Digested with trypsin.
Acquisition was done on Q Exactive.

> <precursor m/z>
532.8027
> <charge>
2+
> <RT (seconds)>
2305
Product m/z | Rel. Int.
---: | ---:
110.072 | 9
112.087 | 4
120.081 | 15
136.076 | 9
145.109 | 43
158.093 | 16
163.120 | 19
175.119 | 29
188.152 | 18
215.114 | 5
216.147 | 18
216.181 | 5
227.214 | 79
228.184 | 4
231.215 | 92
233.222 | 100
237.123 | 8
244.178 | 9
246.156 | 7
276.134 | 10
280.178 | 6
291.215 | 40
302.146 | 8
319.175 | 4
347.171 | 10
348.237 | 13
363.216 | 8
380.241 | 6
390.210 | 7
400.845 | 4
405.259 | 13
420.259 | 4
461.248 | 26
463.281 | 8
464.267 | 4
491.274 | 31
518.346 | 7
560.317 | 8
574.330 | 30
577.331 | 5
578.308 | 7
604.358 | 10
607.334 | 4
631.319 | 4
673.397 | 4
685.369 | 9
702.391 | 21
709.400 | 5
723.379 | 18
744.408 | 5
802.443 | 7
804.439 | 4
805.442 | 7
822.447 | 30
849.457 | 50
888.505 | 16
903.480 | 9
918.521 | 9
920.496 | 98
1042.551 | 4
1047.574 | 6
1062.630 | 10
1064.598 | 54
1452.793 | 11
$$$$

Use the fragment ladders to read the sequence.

With m/z 532.8027 and charge 2+, the precursor has a neutral mass of 1063.591 Da.

Take water plus a proton (19.018) as the start and read the y series from the C-terminus:
y1 175.119: +156.101 = R
y3 319.175: +144.056 = possibly G + S
y4 390.210: +71.035 = A
y5 461.248: +71.038 = A
y6 574.330: +113.082 = L/I
y7 702.391: +128.061 = Q
y8 849.457: +147.066 = F
From the final y ion to the full peptide (MH+): 215.14 = A with the terminal +144.10

Starting from a proton (1.007), the b series reads from the N-terminus:
b1 216.147: +215.140 = A with the terminal +144.10
b2 363.216: +147.069 = F
b3 491.274: +128.058 = Q
b4 604.358: +113.084 = L/I

So far the sequence reads [iTRAQ4plex]-AFQLAA<144.056>R, with masses in place of the unread parts. L = Leu or Ile.

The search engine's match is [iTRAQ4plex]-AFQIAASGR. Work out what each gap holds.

The gap of 144.056 is SG, calculated 144.053.
The whole peptide comes to 1063.590 Da, against 1063.591 measured.

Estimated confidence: 99%
Matched peaks:
175.119 y1
319.175 y3
390.210 y4
461.248 y5
574.330 y6
702.391 y7
849.457 y8
216.147 b1
363.216 b2
491.274 b3
604.358 b4
158.093 y1-NH3
215.114 y2-NH3
302.146 y3-NH3
685.369 y7-NH3
188.152 a1
463.281 a3
1064.598 parent
112.087 imm R-NH3
120.081 imm F
145.109 intact tag